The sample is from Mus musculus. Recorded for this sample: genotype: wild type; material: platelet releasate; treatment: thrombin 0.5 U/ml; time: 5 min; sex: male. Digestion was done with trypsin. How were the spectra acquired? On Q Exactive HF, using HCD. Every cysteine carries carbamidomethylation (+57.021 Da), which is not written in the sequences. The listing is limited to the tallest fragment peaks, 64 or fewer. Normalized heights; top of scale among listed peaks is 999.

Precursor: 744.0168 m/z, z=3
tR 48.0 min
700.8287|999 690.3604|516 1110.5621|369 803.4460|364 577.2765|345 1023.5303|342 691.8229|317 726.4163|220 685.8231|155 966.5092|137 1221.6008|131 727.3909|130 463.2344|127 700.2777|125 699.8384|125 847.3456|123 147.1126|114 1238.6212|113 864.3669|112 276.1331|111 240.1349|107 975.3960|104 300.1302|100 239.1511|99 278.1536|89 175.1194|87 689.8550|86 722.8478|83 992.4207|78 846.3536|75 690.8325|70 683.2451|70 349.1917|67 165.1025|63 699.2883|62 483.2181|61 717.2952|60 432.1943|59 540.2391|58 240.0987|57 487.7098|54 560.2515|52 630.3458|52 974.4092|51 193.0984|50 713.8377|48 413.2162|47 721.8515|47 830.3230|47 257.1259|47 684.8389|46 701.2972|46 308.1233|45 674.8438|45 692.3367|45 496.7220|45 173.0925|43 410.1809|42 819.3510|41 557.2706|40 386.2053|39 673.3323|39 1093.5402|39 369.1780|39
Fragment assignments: {"y1 +K": 147.1126, "y2 +M": 278.1536, "y3 +A": 349.1917, "y4 +N": 463.2344, "y5 +N": 577.2765, "y6 +L": 690.3604, "y7 +L": 803.4460, "y8 +Y": 966.5092, "y9 +G": 1023.5303, "y10 +S": 1110.5621, "y11 +Q": 1238.6212, "b3 +QKE": 386.2053, "b5 +NG": 557.2706, "b6 +C": 717.2952, "b7 +F": 864.3669, "b8 +Q": 992.4207, "b8^2": 496.7220, "y5-17": 560.2515, "y6-17": 673.3323, "y10-17": 1093.5402, "y11-17": 1221.6008, "y12-18^2": 674.8438, "b2-18": 239.1511, "b2-17": 240.1349, "b3-17": 369.1780, "b4-17": 483.2181, "b5-17": 540.2391, "b6-18": 699.2883, "b6-17": 700.2777, "b7-18": 846.3536, "b7-17": 847.3456, "b8-18": 974.4092, "b8-17": 975.3960, "b8-18^2": 487.7098, "internal QQ": 257.1259, "internal FQ": 276.1331, "internal NNA": 300.1302, "internal SGY": 308.1233, "internal LNNA": 413.2162}
Proposed sequence: QKENGCFQQSGYLLNNAMK (almost certain, 99%)
Mods: only the fixed ones
Chemical formula: C94H148N28O31S2
Calculated monoisotopic mass: 2229.0307 Da
Precursor error: -0.9 ppm
Explained intensity: 60%
Bonds covered: 15 of 18
Organism: Mus musculus
Neutral mass: 2229.029 Da
Residues whose order the peaks leave open: Q1-E3, N4-G5